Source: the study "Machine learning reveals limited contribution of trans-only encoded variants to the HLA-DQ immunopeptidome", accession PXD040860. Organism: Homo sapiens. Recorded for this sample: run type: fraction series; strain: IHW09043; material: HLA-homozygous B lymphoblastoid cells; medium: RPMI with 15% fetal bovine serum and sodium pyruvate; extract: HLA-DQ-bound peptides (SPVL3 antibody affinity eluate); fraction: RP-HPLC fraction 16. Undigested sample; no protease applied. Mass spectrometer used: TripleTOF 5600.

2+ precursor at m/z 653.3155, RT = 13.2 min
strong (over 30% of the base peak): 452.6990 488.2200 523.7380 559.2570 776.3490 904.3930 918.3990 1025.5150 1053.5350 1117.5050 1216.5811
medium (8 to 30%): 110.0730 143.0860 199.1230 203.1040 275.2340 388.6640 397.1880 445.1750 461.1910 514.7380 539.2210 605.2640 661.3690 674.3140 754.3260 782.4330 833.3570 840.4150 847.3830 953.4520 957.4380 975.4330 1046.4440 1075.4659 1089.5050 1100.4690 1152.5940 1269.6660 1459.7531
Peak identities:
ion	m/z
b9	904.3930
b9++	452.6990
b10 +A	975.4330
b10++	488.2200
b11++ +A	523.7380
b12 +A	1117.5050
b12++	559.2570
b13 +V	1216.5811
b11-H2O++	514.7380
b12-NH3	1100.4690
a12	1089.5050
Suggested sequence: ASRDM(+15.99)AGAQAAAVA
Est. probability: 0.90
Modified residues: oxidation on M5; Molecular formula: C51H88N18O20S; Monoisotopic mass: 1304.6143 Da; Mass error: +1.6 ppm; Cleavages seen: 5 of 13; Species: Homo sapiens